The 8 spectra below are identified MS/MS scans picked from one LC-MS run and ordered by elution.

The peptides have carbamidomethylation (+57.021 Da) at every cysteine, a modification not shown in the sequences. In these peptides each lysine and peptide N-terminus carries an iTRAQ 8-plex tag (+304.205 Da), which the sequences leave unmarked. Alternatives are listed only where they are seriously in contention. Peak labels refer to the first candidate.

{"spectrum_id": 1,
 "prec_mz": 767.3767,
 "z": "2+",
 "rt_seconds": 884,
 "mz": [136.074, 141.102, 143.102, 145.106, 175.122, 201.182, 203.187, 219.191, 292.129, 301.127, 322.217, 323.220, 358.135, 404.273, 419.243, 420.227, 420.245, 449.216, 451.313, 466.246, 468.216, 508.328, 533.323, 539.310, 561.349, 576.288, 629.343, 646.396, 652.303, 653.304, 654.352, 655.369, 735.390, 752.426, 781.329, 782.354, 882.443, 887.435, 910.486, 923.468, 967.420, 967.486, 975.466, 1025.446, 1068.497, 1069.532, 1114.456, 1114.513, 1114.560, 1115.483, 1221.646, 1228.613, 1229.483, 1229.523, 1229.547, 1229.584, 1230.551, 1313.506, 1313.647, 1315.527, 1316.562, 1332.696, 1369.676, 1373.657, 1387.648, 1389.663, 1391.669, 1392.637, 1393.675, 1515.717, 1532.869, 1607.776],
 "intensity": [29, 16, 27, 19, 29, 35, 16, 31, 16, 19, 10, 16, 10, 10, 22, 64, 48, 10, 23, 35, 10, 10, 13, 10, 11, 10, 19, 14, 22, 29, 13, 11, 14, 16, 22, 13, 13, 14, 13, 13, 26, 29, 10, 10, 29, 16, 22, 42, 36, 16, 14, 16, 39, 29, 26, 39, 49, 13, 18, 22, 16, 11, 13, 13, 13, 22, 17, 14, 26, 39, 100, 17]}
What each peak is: 175.122 -> y1, 466.246 -> y3, 652.303 -> y5, 1114.513 -> y9, 420.245 -> b1, 654.352 -> b3, 882.443 -> b5, 1068.497 -> b7, 449.216 -> y3-NH3, 735.390 -> b4-H2O, 539.310 -> a2, 136.074 -> immonium Y
Best hit: DFSVEGEYQR
Conf.: 0.95
Chemical formula: C60[13C]7H100N17[15N]O23
Calculated monoisotopic mass: 1532.7414 Da
Precursor error: -1.7 ppm

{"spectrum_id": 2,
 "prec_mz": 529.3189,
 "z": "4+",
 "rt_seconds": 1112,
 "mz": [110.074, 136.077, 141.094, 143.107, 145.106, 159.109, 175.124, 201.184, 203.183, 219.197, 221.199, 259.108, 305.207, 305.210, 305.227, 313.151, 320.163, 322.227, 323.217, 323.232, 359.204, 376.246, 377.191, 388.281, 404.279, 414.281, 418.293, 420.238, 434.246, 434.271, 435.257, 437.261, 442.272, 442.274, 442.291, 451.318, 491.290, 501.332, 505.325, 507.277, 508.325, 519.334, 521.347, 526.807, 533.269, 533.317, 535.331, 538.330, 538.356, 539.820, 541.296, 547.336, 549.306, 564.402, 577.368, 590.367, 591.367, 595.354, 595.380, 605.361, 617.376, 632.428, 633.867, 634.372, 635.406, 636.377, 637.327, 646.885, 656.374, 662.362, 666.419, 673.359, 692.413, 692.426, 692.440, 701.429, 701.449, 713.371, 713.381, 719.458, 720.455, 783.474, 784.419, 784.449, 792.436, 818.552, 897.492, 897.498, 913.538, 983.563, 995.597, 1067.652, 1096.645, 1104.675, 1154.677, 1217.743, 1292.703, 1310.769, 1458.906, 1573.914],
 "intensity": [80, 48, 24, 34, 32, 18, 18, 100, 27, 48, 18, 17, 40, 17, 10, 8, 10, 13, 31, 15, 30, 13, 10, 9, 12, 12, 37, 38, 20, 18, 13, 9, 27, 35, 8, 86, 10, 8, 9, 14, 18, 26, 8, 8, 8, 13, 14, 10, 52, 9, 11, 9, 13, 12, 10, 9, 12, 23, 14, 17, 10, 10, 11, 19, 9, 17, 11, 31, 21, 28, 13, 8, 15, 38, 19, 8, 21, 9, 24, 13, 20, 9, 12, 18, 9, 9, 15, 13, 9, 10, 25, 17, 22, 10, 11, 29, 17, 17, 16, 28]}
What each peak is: 451.318 -> y1, 538.356 -> y2, 635.406 -> y3, 1104.675 -> y7, 1217.743 -> y8, 701.449 -> y10^2, 1458.906 -> y11, 1573.914 -> y12, 442.272 -> b1, 656.374 -> b3, 713.381 -> b4, 784.419 -> b5, 897.498 -> b6, 692.440 -> y10-H2O^2, 414.281 -> a1, 110.074 -> immonium H, 305.210 -> tag ion
Best hit: HVDGALLALREPSK
Conf.: 0.90
Chemical formula: C80[13C]14H160N26[15N]2O26
Calculated monoisotopic mass: 2113.2469 Da
Precursor error: -0.2 ppm

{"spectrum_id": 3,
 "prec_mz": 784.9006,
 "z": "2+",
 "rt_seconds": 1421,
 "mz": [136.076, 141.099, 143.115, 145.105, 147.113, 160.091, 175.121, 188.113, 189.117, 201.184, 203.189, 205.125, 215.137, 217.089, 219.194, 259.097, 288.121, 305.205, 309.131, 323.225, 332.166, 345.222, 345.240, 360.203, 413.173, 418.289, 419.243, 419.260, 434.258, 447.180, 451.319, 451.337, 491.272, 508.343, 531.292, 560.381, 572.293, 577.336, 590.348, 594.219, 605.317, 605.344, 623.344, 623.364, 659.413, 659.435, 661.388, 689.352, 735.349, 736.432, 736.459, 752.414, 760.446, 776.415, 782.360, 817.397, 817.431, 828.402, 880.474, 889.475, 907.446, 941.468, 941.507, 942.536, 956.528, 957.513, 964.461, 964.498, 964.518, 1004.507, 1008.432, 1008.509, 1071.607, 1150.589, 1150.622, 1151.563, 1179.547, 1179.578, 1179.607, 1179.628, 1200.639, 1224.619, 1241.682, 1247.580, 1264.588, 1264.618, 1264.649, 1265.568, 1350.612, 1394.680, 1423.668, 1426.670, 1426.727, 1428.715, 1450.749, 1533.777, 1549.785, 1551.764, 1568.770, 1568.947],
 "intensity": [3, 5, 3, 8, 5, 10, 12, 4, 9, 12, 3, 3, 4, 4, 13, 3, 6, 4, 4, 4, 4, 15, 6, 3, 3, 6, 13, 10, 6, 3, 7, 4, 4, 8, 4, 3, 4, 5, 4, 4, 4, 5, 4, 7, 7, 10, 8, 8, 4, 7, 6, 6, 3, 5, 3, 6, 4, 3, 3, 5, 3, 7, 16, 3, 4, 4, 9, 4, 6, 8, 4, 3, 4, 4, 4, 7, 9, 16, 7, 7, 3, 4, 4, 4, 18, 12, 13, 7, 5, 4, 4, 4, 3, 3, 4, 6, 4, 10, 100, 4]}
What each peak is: 175.121 -> y1, 345.222 -> y3, 531.292 -> y5, 689.352 -> y7, 817.431 -> y8, 964.498 -> y9, 1150.589 -> y10, 419.260 -> b1, 605.344 -> b2, 752.414 -> b3, 880.474 -> b4, 1224.619 -> b8, 577.336 -> a2, 776.415 -> p-NH3^2
Best hit: NWFQGTADAVR
Conf.: 0.90
Chemical formula: C63[13C]7H105N20[15N]O20
Calculated monoisotopic mass: 1567.8050 Da
Precursor error: -11.7 ppm

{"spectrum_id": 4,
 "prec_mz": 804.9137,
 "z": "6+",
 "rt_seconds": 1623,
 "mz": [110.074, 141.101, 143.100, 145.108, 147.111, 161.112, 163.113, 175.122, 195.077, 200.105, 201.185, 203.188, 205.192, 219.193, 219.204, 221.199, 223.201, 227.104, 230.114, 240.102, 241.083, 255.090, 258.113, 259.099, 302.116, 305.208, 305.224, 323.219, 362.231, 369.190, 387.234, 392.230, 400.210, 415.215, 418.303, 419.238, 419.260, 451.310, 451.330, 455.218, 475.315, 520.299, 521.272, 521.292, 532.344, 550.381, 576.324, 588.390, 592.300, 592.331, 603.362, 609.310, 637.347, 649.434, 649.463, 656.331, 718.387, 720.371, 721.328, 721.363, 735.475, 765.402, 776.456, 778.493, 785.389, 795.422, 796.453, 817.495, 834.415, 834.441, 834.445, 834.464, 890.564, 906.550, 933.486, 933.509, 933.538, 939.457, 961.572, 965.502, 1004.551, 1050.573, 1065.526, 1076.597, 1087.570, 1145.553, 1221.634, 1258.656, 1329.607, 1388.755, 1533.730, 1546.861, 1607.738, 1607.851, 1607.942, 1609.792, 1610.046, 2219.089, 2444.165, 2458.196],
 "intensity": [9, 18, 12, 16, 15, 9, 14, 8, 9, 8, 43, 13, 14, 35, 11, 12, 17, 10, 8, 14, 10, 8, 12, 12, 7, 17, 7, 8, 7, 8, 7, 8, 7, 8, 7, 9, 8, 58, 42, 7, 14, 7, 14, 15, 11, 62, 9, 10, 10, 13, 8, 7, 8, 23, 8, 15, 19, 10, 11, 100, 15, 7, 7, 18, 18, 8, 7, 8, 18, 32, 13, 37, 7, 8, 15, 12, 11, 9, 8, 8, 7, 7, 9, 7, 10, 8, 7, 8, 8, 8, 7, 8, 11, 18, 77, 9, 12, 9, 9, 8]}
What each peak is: 451.310 -> y1, 550.381 -> y2, 649.463 -> y3, 778.493 -> y4, 906.550 -> y5, 2219.089 -> y17, 521.292 -> b2, 592.331 -> b3, 721.363 -> b4, 834.445 -> b5, 933.509 -> b6, 1004.551 -> b7, 1087.570 -> b8-H2O
Best hit: SEAELVATQLDKPEVEEETTREEPAEAAQEQEVVK
Conf.: 0.90
Chemical formula: C185[13C]21H339N52[15N]3O76
Calculated monoisotopic mass: 4823.4968 Da
Precursor error: -12.1 ppm

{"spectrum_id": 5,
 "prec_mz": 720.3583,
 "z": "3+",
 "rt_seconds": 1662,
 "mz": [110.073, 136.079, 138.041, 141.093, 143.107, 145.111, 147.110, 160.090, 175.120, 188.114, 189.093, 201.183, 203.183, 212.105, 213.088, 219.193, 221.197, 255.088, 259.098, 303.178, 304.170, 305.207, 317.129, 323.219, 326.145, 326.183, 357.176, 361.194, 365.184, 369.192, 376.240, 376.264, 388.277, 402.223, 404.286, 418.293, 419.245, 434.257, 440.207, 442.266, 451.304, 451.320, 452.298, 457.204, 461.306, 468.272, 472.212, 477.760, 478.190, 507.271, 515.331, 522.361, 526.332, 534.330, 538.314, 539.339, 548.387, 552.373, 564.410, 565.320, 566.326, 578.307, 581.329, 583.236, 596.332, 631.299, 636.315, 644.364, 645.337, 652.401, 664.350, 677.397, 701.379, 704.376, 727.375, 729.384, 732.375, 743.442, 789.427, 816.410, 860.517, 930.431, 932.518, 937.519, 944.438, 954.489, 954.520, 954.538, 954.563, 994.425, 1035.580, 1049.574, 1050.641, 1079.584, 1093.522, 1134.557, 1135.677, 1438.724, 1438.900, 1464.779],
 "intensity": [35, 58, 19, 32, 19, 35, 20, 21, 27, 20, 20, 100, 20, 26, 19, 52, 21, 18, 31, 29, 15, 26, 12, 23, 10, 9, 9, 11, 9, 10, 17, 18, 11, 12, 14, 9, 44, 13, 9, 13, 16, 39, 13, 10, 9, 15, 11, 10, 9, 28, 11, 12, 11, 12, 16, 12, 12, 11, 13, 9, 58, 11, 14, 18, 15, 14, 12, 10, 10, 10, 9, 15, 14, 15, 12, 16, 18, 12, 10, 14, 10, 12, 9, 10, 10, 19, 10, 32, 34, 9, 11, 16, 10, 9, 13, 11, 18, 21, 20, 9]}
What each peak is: 175.120 -> y1, 515.331 -> y4, 644.364 -> y5, 743.442 -> y6, 954.538 -> y8, 566.326 -> b2, 729.384 -> b3, 816.410 -> b4, 937.519 -> y8-NH3, 701.379 -> a3
Best hit: NFYSQTCPNVEQLVR
Conf.: 0.90
Chemical formula: C87[13C]7H147N26[15N]O29S
Calculated monoisotopic mass: 2158.0784 Da
Precursor error: -11.7 ppm

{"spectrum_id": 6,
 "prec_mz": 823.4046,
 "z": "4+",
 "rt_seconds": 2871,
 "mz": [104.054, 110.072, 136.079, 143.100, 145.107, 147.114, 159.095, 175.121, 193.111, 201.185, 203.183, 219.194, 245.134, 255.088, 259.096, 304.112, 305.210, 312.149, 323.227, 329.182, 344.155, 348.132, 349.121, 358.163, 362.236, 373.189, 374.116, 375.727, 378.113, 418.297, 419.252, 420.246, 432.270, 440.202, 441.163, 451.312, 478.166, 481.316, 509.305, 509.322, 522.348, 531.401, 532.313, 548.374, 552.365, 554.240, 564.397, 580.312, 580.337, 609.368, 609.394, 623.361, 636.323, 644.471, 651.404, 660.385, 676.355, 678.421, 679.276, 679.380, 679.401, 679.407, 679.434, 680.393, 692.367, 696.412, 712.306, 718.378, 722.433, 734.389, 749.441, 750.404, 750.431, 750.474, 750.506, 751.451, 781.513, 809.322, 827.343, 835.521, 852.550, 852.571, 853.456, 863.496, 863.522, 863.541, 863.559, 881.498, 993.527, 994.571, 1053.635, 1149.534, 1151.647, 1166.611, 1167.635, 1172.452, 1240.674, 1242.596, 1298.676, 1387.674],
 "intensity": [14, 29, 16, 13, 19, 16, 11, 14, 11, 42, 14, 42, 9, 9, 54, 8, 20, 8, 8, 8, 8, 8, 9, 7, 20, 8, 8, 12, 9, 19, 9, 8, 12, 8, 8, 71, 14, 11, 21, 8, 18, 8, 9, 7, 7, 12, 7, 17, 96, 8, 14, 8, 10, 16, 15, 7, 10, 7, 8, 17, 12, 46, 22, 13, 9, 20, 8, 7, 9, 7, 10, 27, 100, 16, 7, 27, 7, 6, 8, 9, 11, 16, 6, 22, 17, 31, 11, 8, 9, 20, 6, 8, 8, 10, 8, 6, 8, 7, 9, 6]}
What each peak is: 451.312 -> y1, 522.348 -> y2, 609.394 -> y3, 696.412 -> y4, 881.498 -> y7, 1166.611 -> y10, 362.236 -> b1, 509.305 -> b2, 580.337 -> b3, 679.407 -> b4, 750.431 -> b5, 863.522 -> b6, 994.571 -> b7, 678.421 -> y4-H2O, 679.401 -> y4-NH3, 749.441 -> y5-H2O, 863.496 -> y7-H2O, 481.316 -> a2, 378.113 -> int(MMD), 104.054 -> immonium M, 110.072 -> immonium H, 305.210 -> tag ion
Best hit: GFAVAIMMDTEGSEIHMGDLGGASSAK
Conf.: 0.99
Chemical formula: C126[13C]14H228N36[15N]2O46S3
Calculated monoisotopic mass: 3289.6242 Da
Precursor error: -10.6 ppm

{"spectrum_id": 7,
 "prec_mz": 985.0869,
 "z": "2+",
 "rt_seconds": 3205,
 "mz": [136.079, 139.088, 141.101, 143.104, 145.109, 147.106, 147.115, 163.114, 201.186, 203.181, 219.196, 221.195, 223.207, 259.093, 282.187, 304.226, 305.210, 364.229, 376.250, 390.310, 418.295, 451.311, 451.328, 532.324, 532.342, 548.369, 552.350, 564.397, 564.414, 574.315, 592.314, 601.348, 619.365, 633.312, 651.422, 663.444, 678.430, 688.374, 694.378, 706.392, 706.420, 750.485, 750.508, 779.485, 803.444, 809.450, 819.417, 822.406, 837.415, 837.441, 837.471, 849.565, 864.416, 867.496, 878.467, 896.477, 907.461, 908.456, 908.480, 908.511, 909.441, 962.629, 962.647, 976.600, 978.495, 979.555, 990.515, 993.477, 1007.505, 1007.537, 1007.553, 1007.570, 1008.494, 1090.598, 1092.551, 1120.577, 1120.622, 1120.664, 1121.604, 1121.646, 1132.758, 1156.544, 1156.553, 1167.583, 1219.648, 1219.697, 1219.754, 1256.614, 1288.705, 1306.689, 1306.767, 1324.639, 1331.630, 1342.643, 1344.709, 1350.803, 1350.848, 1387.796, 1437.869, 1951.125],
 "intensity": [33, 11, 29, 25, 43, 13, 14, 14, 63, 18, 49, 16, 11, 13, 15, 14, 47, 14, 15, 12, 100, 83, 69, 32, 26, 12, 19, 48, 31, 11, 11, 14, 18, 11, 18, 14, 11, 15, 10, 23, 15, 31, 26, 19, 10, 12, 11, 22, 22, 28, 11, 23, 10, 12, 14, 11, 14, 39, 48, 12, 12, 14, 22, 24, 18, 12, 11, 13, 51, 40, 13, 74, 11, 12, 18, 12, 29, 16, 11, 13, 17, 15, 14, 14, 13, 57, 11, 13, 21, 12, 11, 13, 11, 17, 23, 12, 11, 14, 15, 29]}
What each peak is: 451.311 -> y1, 564.397 -> y2, 750.508 -> y4, 849.565 -> y5, 962.647 -> y6, 1132.758 -> y8, 1350.848 -> y10, 1437.869 -> y11, 418.295 -> b1, 532.342 -> b2, 619.365 -> b3, 706.392 -> b4, 837.441 -> b5, 908.480 -> b6, 1007.553 -> b7, 1120.622 -> b8, 1219.697 -> b9, 990.515 -> b7-NH3, 1288.705 -> b10-H2O, 1387.796 -> b11-H2O, 809.450 -> a5, 979.555 -> a7, 976.600 -> p-NH3^2, 305.210 -> tag ion
Best hit: INSSMAVLVSVLK
Conf.: 0.99
Chemical formula: C74[13C]14H157N21[15N]2O24S
Calculated monoisotopic mass: 1968.1903 Da
Precursor error: -15.8 ppm

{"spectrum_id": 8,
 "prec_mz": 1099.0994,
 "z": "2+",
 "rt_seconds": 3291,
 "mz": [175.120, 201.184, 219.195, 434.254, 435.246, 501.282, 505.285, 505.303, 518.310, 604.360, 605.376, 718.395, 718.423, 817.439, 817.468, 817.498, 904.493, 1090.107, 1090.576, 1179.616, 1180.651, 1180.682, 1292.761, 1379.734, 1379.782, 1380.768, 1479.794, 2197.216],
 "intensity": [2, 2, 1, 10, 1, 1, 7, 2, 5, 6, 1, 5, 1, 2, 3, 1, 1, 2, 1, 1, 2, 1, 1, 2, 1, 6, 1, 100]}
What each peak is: 175.120 -> y1, 518.310 -> y4, 1292.761 -> y11, 1379.782 -> y12, 434.254 -> b1, 505.285 -> b2, 604.360 -> b3, 718.395 -> b4, 817.468 -> b5, 904.493 -> b6, 501.282 -> y4-NH3, 1090.107 -> p-NH3^2
Best hit: EAVNVSLGNLLTYPFVR at M+1
Conf.: 0.90
Chemical formula: C94[13C]7H162N25[15N]O28
Calculated monoisotopic mass: 2195.2257 Da

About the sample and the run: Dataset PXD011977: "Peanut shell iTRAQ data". Organism(s): Arachis hypogaea. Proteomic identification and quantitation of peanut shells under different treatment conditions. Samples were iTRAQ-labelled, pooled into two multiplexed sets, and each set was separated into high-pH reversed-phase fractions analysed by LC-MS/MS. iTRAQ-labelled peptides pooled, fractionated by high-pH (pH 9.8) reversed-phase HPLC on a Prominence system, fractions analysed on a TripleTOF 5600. Conditions of this sample: run type: fraction series; material: shell; extract: high-pH reversed-phase peptide fraction; itraq channels: mixed treatment conditions. Digest: trypsin. Instrument | TripleTOF 5600.